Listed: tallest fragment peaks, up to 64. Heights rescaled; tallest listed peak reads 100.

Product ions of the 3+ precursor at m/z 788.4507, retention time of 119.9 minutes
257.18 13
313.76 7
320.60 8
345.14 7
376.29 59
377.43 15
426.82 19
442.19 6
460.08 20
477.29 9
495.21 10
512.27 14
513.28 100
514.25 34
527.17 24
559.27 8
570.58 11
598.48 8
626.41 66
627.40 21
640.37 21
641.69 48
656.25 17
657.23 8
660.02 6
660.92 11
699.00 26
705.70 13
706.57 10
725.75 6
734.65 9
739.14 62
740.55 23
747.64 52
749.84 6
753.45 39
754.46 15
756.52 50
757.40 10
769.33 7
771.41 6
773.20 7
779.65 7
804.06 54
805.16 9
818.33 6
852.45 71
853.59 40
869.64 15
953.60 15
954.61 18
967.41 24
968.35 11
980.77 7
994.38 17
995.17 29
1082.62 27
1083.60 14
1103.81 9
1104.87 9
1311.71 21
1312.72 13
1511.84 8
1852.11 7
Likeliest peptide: (+229.16)-GPQQIVDDGGDVTLLLHK(+229.16) - very high
Modifications: a TMT 6/10/11-plex tag on the N-terminus and a TMT 6/10/11-plex tag on K18
Formula: C99[13C]8H177N25[15N]2O32
Theoretical neutral mass: 2362.3262 Da
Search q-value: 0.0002
Taxon: Paratrimastix pyriformis
Observed mass: 2362.330 Da
Assignments: [(313.76, "y3^2"), (320.60, "b4^2"), (376.29, "y1"), (377.43, "y1 13C"), (426.82, "y5^2 or b6^2"), (477.29, "y6^2"), (495.21, "b3-NH3 or y2-H2O"), (512.27, "b3"), (513.28, "y2"), (514.25, "y2 13C"), (527.17, "y7^2"), (570.58, "b9^2"), (626.41, "y3"), (627.40, "y3 13C"), (640.37, "b4"), (641.69, "y10^2"), (656.25, "b11^2"), (660.92, "y16^3"), (699.00, "y11^2"), (705.70, "b12^2"), (747.64, "b13-H2O^2 or y12-H2O^2"), (753.45, "b5"), (754.46, "b5 13C"), (756.52, "y12^2 or b13^2"), (804.06, "b14-H2O^2"), (852.45, "y5 or b6"), (869.64, "b15^2"), (953.60, "y6"), (967.41, "b7"), (968.35, "b7 13C"), (994.38, "b17^2"), (1082.62, "b8"), (1083.60, "b8 13C"), (1311.71, "b11"), (1312.72, "b11 13C"), (1511.84, "y12 or b13"), (1852.11, "y15")]

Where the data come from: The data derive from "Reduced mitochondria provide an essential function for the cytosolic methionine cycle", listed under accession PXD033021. Species of origin: Paratrimastix pyriformis. Sample conditions: material: cells; tmt channels: differential centrifugation subcellular fractions (LOPIT). Peptides were produced with trypsin as the protease. Tandem mass spectra were obtained on Orbitrap Fusion by means of CID fragmentation. Fragment m/z values are accurate only to about 0.5.